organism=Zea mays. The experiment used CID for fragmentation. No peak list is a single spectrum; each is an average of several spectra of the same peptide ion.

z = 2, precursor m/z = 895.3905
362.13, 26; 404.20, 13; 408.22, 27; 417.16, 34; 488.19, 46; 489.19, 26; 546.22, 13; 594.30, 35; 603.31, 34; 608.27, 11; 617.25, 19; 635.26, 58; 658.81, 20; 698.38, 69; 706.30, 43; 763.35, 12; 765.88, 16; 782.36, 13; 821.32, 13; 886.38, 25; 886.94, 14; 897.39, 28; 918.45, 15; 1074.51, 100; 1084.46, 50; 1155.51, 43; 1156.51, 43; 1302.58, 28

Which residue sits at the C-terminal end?
Lysine, written K.

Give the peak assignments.
y3+	408.22
y4+	594.30
y8+	1084.46
y9+	1155.51
y10+	1302.58
b4+	417.16
b5+	488.19
b6+	635.26
b7+	706.30
b8+	821.32
b6-H2O+	617.25
parent-H2O++	886.38
b5+ isotope	489.19
y9+ isotope	1156.51

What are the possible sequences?
SAEEAFADM(ox)LDWFNK
Probability correct: 99%

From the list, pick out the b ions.
b4, b5, b6, b7 and b8.

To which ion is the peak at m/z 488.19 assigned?
Peak at m/z 488.19, assigned b5+: the first 5 residues (SAEEA), charge 1+.